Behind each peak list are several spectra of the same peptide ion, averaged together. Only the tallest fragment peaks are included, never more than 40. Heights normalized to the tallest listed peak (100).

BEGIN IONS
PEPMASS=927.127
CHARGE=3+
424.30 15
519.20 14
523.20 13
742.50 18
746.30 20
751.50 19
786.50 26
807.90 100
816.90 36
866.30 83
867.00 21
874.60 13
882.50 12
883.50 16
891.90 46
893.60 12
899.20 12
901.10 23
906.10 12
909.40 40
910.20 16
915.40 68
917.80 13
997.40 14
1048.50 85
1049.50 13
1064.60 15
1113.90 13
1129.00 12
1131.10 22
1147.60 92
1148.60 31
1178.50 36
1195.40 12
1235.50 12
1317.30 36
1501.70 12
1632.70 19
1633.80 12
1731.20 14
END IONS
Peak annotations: 424.30 (y3 +NYK), 523.20 (y4 +V), 1048.50 (y9), 1147.60 (y10 +V), 997.40 (y18^2), 1131.10 (y21^2 +PAV), 1195.40 (y22^2 +Q), 519.20 (b5), 786.50 (b8 +PAV), 1632.70 (b16), 816.90 (b16^2), 866.30 (b17^2 +V), 1064.60 (b21^2), 1129.00 (b22^2 +E), 1178.50 (b23^2 +V), 1235.50 (b24^2 +N), 1317.30 (b25^2 +Y), 883.50 (b9-18), 1501.70 (b15-18), 751.50 (b15-18^2), 807.90 (b16-18^2), 1049.50 (y9 13C), 1148.60 (y10 13C), 1633.80 (b16 13C)
Best hit: GVAYQPAVDAEETSTIVDPLAEVNYK 90%
Monoisotopic mass: 2778.3600 Da
Explained intensity: 68%
Bond coverage: 10 of 25
Protein: 1,3-beta-glucanosyltransferase gas2 (gas2, Q9USU5)
Stretches of unproven order: G1-Y4, P6-V8, D9-I16, D18-A21

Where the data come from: organism=Schizosaccharomyces pombe. Fragmentation was carried out by CID. Expect fragment mass errors of up to 0.5 m/z.